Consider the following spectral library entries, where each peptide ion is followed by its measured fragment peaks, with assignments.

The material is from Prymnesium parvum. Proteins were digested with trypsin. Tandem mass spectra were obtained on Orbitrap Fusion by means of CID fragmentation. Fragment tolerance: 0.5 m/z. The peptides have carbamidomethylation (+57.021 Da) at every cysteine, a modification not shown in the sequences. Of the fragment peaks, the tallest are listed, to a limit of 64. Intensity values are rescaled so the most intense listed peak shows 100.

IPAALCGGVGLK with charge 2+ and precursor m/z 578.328
mz:175.19 int:2
mz:183.14 int:3 = a2
mz:201.16 int:2
mz:211.14 int:6 = b2
mz:228.26 int:2
mz:240.12 int:8
mz:260.23 int:2 = y2
mz:282.14 int:4 = b3
mz:317.19 int:4 = y3
mz:318.16 int:2
mz:319.10 int:4
mz:321.62 int:3
mz:325.31 int:7 = a4
mz:353.22 int:15 = b4
mz:404.24 int:2
mz:434.73 int:3
mz:435.34 int:4
mz:438.24 int:4
mz:461.09 int:2
mz:465.41 int:2
mz:466.31 int:9 = b5
mz:471.68 int:2
mz:473.27 int:3
mz:487.31 int:5
mz:513.32 int:3 = y6-NH3
mz:520.61 int:2
mz:521.41 int:3
mz:521.77 int:100 = y11^2
mz:522.35 int:7
mz:528.52 int:2
mz:530.25 int:10 = y6
mz:533.29 int:2
mz:542.18 int:1
mz:555.18 int:2
mz:556.16 int:1
mz:560.42 int:7
mz:561.20 int:5
mz:561.72 int:2
mz:565.83 int:3
mz:566.27 int:2
mz:568.18 int:2
mz:568.82 int:4
mz:569.29 int:8 = parent-H2O^2
mz:572.13 int:3
mz:626.29 int:4 = b6
mz:642.45 int:4
mz:680.24 int:2
mz:690.38 int:25 = y7
mz:692.31 int:2
mz:696.16 int:2
mz:753.36 int:5
mz:753.87 int:2
mz:791.63 int:2
mz:803.49 int:18 = y8
mz:838.57 int:6
mz:839.52 int:4
mz:868.47 int:3 = a10
mz:874.52 int:16 = y9
mz:896.36 int:2 = b10
mz:945.09 int:2
mz:945.58 int:30 = y10
mz:1009.49 int:6 = b11
mz:1009.92 int:1
mz:1042.60 int:8 = y11
Estimated probability: 99%

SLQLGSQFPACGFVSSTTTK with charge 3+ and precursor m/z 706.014
mz:303.25 int:8
mz:329.21 int:15 = b3
mz:349.35 int:10 = y3
mz:442.32 int:17 = b4
mz:450.29 int:10 = y4
mz:499.36 int:14 = b5
mz:515.50 int:7 = b10^2
mz:533.37 int:10
mz:537.28 int:39 = y5
mz:543.93 int:10
mz:544.28 int:13 = y10^2
mz:544.72 int:7
mz:586.34 int:11 = b6
mz:595.28 int:11 = b11^2
mz:624.36 int:100 = y6
mz:625.26 int:28 = y6 iso1
mz:625.71 int:9
mz:626.38 int:7
mz:628.29 int:71 = y12^2
mz:628.78 int:16
mz:632.33 int:11
mz:649.29 int:7
mz:665.26 int:11
mz:666.36 int:16
mz:667.32 int:11
mz:683.21 int:16
mz:683.89 int:7
mz:685.39 int:9
mz:688.22 int:28
mz:688.88 int:8
mz:694.07 int:35
mz:696.44 int:19 = b7-H2O
mz:696.90 int:13
mz:697.48 int:97 = b13^2
mz:714.44 int:16 = b7
mz:723.42 int:65 = y7
mz:737.98 int:14
mz:745.47 int:11
mz:745.84 int:8
mz:746.39 int:15
mz:746.91 int:31 = b14^2
mz:765.71 int:10
mz:779.51 int:20
mz:780.46 int:7
mz:790.38 int:19 = b15^2
mz:790.79 int:9
mz:809.36 int:9 = y15^2
mz:809.78 int:9
mz:815.14 int:20
mz:837.88 int:20 = y16^2
mz:838.43 int:11
mz:844.33 int:15
mz:861.43 int:67 = b8
mz:862.44 int:14 = b8 iso1
mz:870.50 int:8 = y8
mz:892.55 int:9
mz:894.37 int:13 = y17^2
mz:895.11 int:17
mz:917.61 int:9
mz:927.45 int:29 = y9
mz:927.79 int:9
mz:928.53 int:10
mz:1029.58 int:13 = b10
mz:1087.64 int:9 = y10
Estimated probability: 99%

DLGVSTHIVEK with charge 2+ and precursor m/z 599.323
mz:201.14 int:22 = a2
mz:229.17 int:18 = b2
mz:258.08 int:7
mz:274.14 int:21
mz:276.17 int:12 = y2
mz:286.19 int:38 = b3
mz:345.14 int:6
mz:357.15 int:20 = a4 or y3-H2O
mz:375.22 int:16 = y3
mz:385.15 int:12 = b4
mz:385.52 int:7
mz:387.35 int:7
mz:388.05 int:6
mz:429.26 int:9
mz:458.21 int:11
mz:471.28 int:6 = y4-NH3
mz:472.07 int:6
mz:485.26 int:43 = y9^2
mz:488.34 int:7 = y4
mz:493.15 int:7
mz:500.19 int:9
mz:500.74 int:7
mz:513.80 int:10
mz:524.45 int:7
mz:541.82 int:25 = y10^2
mz:542.30 int:6
mz:542.72 int:6
mz:567.90 int:6
mz:568.25 int:13
mz:572.48 int:6
mz:576.81 int:6
mz:577.27 int:14
mz:580.81 int:6
mz:581.34 int:53
mz:582.11 int:18
mz:584.37 int:29
mz:585.36 int:10
mz:589.76 int:46
mz:590.31 int:84 = parent-H2O^2
mz:590.87 int:8
mz:620.33 int:8
mz:624.36 int:7
mz:625.31 int:19 = y5
mz:697.49 int:6
mz:698.36 int:7
mz:713.39 int:7
mz:726.31 int:13 = y6
mz:738.41 int:9
mz:739.38 int:15
mz:768.44 int:10
mz:769.57 int:6
mz:806.43 int:10
mz:809.47 int:13
mz:810.35 int:10
mz:811.41 int:7
mz:813.45 int:100 = y7
mz:823.53 int:11 = b8
mz:912.51 int:7 = y8
mz:922.50 int:26 = b9
mz:923.41 int:26
mz:923.74 int:9
mz:924.50 int:9
mz:969.51 int:39 = y9
mz:1051.56 int:14 = b10
Estimated probability: 99%

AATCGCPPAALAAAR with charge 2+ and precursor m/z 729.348
mz:303.23 int:5
mz:378.02 int:7
mz:388.18 int:6 = y4
mz:388.98 int:7
mz:443.09 int:10 = b5-H2O
mz:466.15 int:5
mz:467.18 int:5
mz:478.40 int:5
mz:496.29 int:5
mz:501.26 int:13 = y5
mz:529.26 int:6
mz:537.28 int:10
mz:565.30 int:7
mz:572.35 int:9 = y6
mz:573.38 int:5
mz:583.20 int:7
mz:584.95 int:8
mz:593.46 int:5
mz:594.21 int:6
mz:600.33 int:5
mz:603.20 int:47 = b6-H2O
mz:604.15 int:10 = b6-H2O iso1
mz:608.03 int:10 = y12^2
mz:608.41 int:8
mz:616.26 int:17
mz:621.12 int:29 = b6
mz:621.48 int:14
mz:622.19 int:5
mz:633.62 int:5
mz:637.42 int:5
mz:642.00 int:5
mz:644.30 int:7
mz:651.19 int:4
mz:658.34 int:7
mz:676.74 int:11
mz:679.12 int:4
mz:686.28 int:4
mz:691.85 int:5
mz:693.36 int:5
mz:694.91 int:10
mz:703.92 int:6
mz:711.30 int:38
mz:711.87 int:38
mz:712.39 int:12
mz:720.26 int:37 = parent-H2O^2
mz:720.72 int:30
mz:721.04 int:7
mz:723.75 int:6
mz:837.12 int:5
mz:837.53 int:100 = y9
mz:838.38 int:34 = y9 iso1
mz:838.74 int:26
mz:920.56 int:5
mz:934.62 int:5
mz:958.40 int:8
mz:997.66 int:9 = y10
mz:998.50 int:10
mz:1012.56 int:5
mz:1013.46 int:5
mz:1036.57 int:5
mz:1054.61 int:21 = y11
mz:1055.34 int:5
mz:1055.91 int:5
mz:1070.55 int:8 = b11
Estimated probability: 99%

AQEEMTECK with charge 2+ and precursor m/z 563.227
mz:175.14 int:9
mz:200.02 int:8 = b2
mz:234.09 int:4
mz:255.10 int:5
mz:260.22 int:4
mz:272.19 int:9
mz:275.18 int:5
mz:284.22 int:4
mz:297.26 int:4
mz:302.14 int:5
mz:304.14 int:7
mz:307.10 int:6 = y2
mz:311.04 int:4 = b3-H2O
mz:318.17 int:8
mz:325.24 int:5
mz:346.09 int:13
mz:347.14 int:9
mz:349.31 int:5
mz:361.09 int:4
mz:371.16 int:4
mz:381.16 int:4
mz:389.04 int:7
mz:399.26 int:9 = y6^2
mz:417.23 int:7
mz:423.69 int:5
mz:434.21 int:4
mz:458.18 int:4 = b4
mz:486.36 int:6
mz:489.71 int:4
mz:499.13 int:10
mz:501.21 int:6
mz:503.24 int:6
mz:510.35 int:8
mz:513.58 int:6
mz:515.24 int:9
mz:515.84 int:4
mz:516.90 int:5
mz:517.32 int:5
mz:519.17 int:12 = y4-H2O or y8-H2O^2
mz:520.95 int:4
mz:526.43 int:4
mz:527.05 int:7
mz:527.62 int:5
mz:528.25 int:8
mz:529.19 int:5
mz:530.90 int:8
mz:532.40 int:7
mz:535.72 int:4
mz:537.38 int:5
mz:540.16 int:6
mz:544.63 int:6
mz:545.26 int:100
mz:546.23 int:36
mz:546.63 int:5
mz:548.10 int:4
mz:553.83 int:40 = parent-H2O^2
mz:554.32 int:12
mz:554.86 int:5
mz:668.28 int:4 = y5
mz:717.31 int:5
mz:754.14 int:4
mz:797.46 int:6 = y6
mz:846.35 int:4
mz:926.25 int:24 = y7
Estimated probability: 99%

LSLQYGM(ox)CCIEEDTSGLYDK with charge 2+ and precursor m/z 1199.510
mz:425.09 int:24 = y3
mz:470.94 int:14
mz:595.30 int:20 = y5
mz:605.37 int:35 = b5
mz:683.21 int:29
mz:783.35 int:22 = y7
mz:784.43 int:28
mz:785.55 int:17
mz:809.82 int:23
mz:847.88 int:14
mz:878.79 int:16
mz:880.54 int:14
mz:898.25 int:35 = y8
mz:899.39 int:20 = y8 iso1
mz:905.17 int:14
mz:930.93 int:15
mz:969.51 int:13 = b8
mz:985.86 int:17
mz:1009.81 int:15
mz:1027.37 int:19 = y9
mz:1028.32 int:18
mz:1034.45 int:17
mz:1035.54 int:37
mz:1065.80 int:13
mz:1076.36 int:14
mz:1084.54 int:17
mz:1099.95 int:41 = y18^2
mz:1126.00 int:14
mz:1139.40 int:14 = y10-NH3
mz:1141.02 int:15
mz:1156.67 int:37 = y10
mz:1157.04 int:16
mz:1157.42 int:31
mz:1167.84 int:24
mz:1168.22 int:13
mz:1169.60 int:13
mz:1181.87 int:36
mz:1205.78 int:17
mz:1214.29 int:14
mz:1217.97 int:14
mz:1241.61 int:16
mz:1258.74 int:25
mz:1269.74 int:19 = y11
mz:1346.76 int:15
mz:1357.69 int:13
mz:1360.74 int:13
mz:1361.71 int:14
mz:1415.70 int:16
mz:1430.73 int:14
mz:1431.73 int:14
mz:1476.65 int:14
mz:1500.60 int:17 = b12
mz:1501.62 int:16 = b12 iso1
mz:1590.57 int:53
mz:1591.55 int:27
mz:1601.13 int:24
mz:1615.56 int:28 = b13
mz:1696.67 int:16
mz:1794.76 int:100
mz:1795.59 int:27
mz:1804.50 int:14
mz:1956.75 int:29 = y16
mz:1957.57 int:32 = y16 iso1
mz:1958.68 int:44
Estimated probability: 99%